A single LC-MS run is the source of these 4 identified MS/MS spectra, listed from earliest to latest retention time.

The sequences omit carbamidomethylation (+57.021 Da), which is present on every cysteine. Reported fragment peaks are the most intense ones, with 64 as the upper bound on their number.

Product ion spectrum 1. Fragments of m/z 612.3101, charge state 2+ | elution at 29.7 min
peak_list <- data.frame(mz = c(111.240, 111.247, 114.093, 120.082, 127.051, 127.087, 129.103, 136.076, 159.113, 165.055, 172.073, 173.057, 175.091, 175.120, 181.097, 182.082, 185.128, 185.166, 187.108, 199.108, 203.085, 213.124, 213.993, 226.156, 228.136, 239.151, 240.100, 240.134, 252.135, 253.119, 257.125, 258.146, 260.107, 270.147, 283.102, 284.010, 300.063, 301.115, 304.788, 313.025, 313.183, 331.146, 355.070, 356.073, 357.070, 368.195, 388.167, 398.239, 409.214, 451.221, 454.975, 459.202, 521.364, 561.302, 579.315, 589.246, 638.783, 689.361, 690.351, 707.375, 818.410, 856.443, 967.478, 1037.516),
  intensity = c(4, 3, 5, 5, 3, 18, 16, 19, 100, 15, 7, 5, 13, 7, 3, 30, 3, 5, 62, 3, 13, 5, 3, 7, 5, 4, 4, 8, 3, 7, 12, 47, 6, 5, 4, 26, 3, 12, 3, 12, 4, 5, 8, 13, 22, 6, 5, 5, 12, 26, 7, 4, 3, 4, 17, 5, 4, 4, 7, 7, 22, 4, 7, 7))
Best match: SVAMQQKPTAY
Match confidence: 99%
Annotated peaks: 159.113: a2; 187.108: b2; 258.146: b3; 182.082: y1; 451.221: y4; 818.410: y7-NH3; 136.076: imm. Y; 579.315: y5; 175.091: int(AM-CO); 203.085: int(AM); 409.214: y7-H2O²⁺; 257.125: int(QQ); 240.134: b3-H2O; 690.351: y6-NH3; 707.375: y6; 1037.516: y9; 253.119: y2; 226.156: int(KP); 260.107: int(MQ); 331.146: int(AMQ); 388.167: int(MQQ); 398.239: int(KPTA); 270.147: int(PTA); 689.361: y6-H2O; 561.302: y5-H2O; 459.202: int(AMQQ); 252.135: int(PTA-H2O); 199.108: int(PT); 181.097: int(PT-H2O)

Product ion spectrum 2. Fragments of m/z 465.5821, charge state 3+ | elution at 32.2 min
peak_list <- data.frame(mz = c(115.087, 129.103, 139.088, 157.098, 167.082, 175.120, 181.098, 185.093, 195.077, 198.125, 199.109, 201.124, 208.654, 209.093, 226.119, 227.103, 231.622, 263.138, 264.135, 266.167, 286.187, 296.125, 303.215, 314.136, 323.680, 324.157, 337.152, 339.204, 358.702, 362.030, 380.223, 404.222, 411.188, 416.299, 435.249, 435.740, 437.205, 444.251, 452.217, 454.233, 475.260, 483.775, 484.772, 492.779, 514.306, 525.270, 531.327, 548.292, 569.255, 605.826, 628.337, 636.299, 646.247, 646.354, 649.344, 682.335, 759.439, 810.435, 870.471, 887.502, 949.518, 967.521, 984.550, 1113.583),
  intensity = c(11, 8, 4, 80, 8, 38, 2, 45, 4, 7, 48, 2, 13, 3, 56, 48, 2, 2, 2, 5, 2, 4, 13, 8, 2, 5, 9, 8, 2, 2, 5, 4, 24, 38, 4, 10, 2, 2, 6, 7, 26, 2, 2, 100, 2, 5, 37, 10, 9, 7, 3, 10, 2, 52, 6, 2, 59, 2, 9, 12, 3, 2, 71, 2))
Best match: PSPEPQLDDIKR
Match confidence: 99%
Annotated peaks: 492.779: y8²⁺; 157.098: a2; 984.550: y8; 759.439: y6; 226.119: int(PQ); 646.354: y5; 199.109: int(PE-CO); 227.103: int(PE); 185.093: b2; 416.299: y3; 175.120: y1; 531.327: y4; 411.188: b4; 208.654: y3²⁺; 303.215: y2; 887.502: y7; 636.299: b6; 548.292: y9-H2O²⁺; 435.740: y7-NH3²⁺; 870.471: y7-NH3; 569.255: int(PQLDD); 339.204: int(PQL); 167.082: b2-H2O; 314.136: int(SPE); 454.233: int(PQLD); 198.125: int(PQ-CO); 605.826: y10²⁺; 452.217: int(PEPQ); 649.344: y11²⁺; 266.167: y4²⁺; 380.223: y6²⁺; 324.157: int(PEP); 435.249: y7-H2O²⁺; 296.125: int(SPE-H2O); 404.222: y10³⁺; 209.093: int(PE-H2O); 1113.583: y9; 444.251: y7²⁺; 323.680: y5²⁺; 967.521: y8-NH3; 483.775: y8-H2O²⁺; 264.135: b3-H2O; 286.187: y2-NH3

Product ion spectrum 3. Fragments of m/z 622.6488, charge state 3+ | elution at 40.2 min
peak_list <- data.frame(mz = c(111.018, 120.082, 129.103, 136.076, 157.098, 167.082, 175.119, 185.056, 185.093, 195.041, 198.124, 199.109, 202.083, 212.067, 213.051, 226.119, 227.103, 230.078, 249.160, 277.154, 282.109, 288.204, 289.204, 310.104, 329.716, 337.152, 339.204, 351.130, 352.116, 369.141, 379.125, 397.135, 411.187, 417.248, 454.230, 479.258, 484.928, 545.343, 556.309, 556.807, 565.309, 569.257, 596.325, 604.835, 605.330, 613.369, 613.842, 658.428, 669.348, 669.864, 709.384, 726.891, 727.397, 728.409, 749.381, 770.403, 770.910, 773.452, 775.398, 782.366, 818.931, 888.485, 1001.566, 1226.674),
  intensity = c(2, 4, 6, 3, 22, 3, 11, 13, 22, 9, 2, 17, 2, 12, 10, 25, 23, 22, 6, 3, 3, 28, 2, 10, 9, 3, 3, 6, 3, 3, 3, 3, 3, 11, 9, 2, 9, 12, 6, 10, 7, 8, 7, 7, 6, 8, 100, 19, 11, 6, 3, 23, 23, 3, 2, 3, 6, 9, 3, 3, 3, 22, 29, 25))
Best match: DNPSPEPQLDDIKREL
Match confidence: 99%
Annotated peaks: 613.842: y10²⁺; 1001.566: y8; 1226.674: y10; 226.119: int(PQ); 227.103: int(PE); 727.397: y12²⁺ 13C; 726.891: y12²⁺; 157.098: int(PS-CO); 888.485: y7; 185.093: int(PS); 230.078: b2; 658.428: y5; 199.109: int(PE-CO); 545.343: y4; 212.067: b2-H2O; 417.248: y3; 556.807: y9-NH3²⁺; 310.104: b3-NH3; 213.051: b2-NH3; 773.452: y6; 454.230: int(PQLD); 329.716: y5²⁺; 569.257: int(PQLDD); 604.835: y10-H2O²⁺; 565.309: y9²⁺; 605.330: y10-NH3²⁺; 556.309: y9-H2O²⁺; 339.204: int(PQL); 770.403: y13²⁺; 397.135: b4-NH3; 818.931: y14²⁺; 167.082: int(PS-H2O); 411.187: int(PSPE); 202.083: a2; 198.124: int(PQ-CO)

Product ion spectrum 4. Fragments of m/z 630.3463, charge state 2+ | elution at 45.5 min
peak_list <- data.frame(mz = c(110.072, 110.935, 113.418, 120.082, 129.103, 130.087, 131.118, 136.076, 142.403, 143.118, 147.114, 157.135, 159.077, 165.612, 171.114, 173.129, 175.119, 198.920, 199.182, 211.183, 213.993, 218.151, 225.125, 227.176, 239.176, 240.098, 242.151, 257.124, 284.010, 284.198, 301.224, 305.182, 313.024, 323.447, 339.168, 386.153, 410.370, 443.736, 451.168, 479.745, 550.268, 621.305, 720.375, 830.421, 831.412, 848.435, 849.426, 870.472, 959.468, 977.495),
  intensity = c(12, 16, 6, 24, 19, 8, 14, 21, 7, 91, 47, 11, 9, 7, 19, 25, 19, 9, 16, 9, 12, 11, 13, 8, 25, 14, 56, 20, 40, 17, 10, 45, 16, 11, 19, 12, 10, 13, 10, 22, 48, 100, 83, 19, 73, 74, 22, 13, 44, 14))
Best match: GLLQQVANMSAK
Match confidence: 99%
Annotated peaks: 621.305: y6; 143.118: a2; 720.375: y7; 848.435: y8; 831.412: y8-NH3; 242.151: int(LQ); 550.268: y5; 147.114: y1; 305.182: y3; 959.468: y9-NH3; 479.745: y9-H2O²⁺; 257.124: int(QQ); 830.421: y8-H2O; 129.103: y1-H2O; 171.114: b2; 284.198: b3; 199.182: int(LL-CO); 218.151: y2; 159.077: int(SA); 227.176: int(LL); 130.087: y1-NH3

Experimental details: Sample source (organism): Homo sapiens. The fragments were produced by HCD.